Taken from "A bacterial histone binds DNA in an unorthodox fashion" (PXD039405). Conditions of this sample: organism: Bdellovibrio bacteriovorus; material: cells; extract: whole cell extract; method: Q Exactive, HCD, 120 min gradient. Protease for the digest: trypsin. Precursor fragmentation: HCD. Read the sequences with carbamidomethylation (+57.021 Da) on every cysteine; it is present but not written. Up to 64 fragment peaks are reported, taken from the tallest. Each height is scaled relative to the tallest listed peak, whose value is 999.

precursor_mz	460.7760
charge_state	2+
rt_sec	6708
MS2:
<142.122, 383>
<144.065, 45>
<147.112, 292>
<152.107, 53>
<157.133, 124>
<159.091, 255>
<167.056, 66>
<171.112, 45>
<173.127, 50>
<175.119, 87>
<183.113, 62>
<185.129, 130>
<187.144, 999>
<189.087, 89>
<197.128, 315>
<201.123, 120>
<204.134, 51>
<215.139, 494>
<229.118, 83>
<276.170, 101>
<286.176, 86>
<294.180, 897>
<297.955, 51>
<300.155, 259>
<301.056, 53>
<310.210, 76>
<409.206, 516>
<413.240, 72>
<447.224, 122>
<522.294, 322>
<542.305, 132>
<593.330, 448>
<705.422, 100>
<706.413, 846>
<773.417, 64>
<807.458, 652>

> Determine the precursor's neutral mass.
919.537 Da; that is (m/z − 1.00728) times 2.

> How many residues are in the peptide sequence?
8 amino acid residues.

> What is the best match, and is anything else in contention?
ITLAIDFK
Confidence: 0.99

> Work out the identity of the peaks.
147.112: y1
157.133: int(LA-CO)
185.129: int(LA)
187.144: a2
197.128: b2-H2O
201.123: int(ID-CO)
215.139: b2
229.118: int(ID)
276.170: y2-H2O
286.176: int(TLA)
294.180: y2
300.155: int(AID)
310.210: b3-H2O
409.206: y3
413.240: int(LAID)
447.224: int(AIDF)
522.294: y4
593.330: y5
706.413: y6
807.458: y7